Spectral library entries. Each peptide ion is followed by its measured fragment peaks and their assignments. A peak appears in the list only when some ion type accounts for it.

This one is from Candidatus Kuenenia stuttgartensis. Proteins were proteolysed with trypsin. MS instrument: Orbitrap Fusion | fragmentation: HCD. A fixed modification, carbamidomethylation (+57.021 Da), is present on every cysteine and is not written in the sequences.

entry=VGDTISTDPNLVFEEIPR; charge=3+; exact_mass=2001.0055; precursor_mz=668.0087
# Peak m/z  RA  label
120.082  17  immonium F
212.104  7  internal PN
249.126  5  internal FE-CO
255.147  6  y2-NH3
272.173  15  y2
277.120  6  internal FE
325.188  5  internal PNL
373.174  5  b4
385.258  11  y3
468.248  5  b5-H2O
486.258  7  b5
514.301  21  y4
643.345  24  y5
789.367  12  b8
790.414  100  y6
889.482  28  y7
982.454  5  b10-H2O
1000.463  25  b10
1113.548  12  b11
$$$$
Est. probability: 0.99

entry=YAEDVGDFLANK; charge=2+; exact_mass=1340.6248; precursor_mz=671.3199
# Peak m/z  RA  label
120.082  9  immonium F
129.103  16  y1-H2O
136.076  100  immonium Y
147.114  7  y1
201.088  8  internal AE
207.114  96  a2
235.109  68  b2
245.078  9  internal ED
261.157  23  y2
316.116  16  internal AED
320.126  8  internal GDF
332.194  25  y3
364.152  8  b3
433.211  7  internal GDFL
445.279  15  y4
479.179  20  b4
592.348  22  y5
707.376  8  y6
764.398  78  y7
863.466  32  y8
978.494  43  y9
1089.525  10  y10-H2O
1107.537  42  y10
1178.574  26  y11
$$$$
Est. probability: 0.99